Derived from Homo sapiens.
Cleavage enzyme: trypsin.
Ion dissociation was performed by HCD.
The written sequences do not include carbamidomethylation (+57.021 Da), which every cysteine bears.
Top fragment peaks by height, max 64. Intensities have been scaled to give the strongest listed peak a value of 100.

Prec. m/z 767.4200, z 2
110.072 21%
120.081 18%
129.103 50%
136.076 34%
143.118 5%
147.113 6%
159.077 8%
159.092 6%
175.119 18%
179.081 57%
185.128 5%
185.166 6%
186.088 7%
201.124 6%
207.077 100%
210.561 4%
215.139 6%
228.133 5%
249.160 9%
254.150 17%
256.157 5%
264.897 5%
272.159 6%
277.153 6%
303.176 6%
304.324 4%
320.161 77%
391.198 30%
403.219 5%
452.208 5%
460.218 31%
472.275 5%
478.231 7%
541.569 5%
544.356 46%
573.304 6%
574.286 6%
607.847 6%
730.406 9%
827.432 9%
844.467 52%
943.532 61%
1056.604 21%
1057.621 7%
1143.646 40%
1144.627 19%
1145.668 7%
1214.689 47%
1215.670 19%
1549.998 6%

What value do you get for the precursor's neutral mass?
It comes to 1532.825 Da, via (m/z − 1.00728) × 2.

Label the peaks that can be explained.
175.119 y1, 303.176 y3, 544.356 y5, 844.467 y8, 943.532 y9, 472.275 y9++, 1143.646 y11, 1214.689 y12, 607.847 y12++, 207.077 b1, 320.161 b2, 391.198 b3, 478.231 b4, 827.432 y8-NH3, 460.218 b4-H2O, 573.304 b5-H2O, 179.081 a1, 159.077 int AS, 185.128 int IA, 186.088 int NA, 201.124 int SL, 254.150 int IAS-H2O, 272.159 int IAS, 136.076 immonium Y

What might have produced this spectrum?
[Carbamyl]-YIASLVNADKLAGR [near certain]

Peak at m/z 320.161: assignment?
The signal at m/z 320.161 corresponds to b2, namely the first 2 residues (YI), charge 1+.

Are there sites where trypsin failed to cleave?
The missed-cleavage count is 1, with no cut after K10.

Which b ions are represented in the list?
b1, b2, b3 and b4.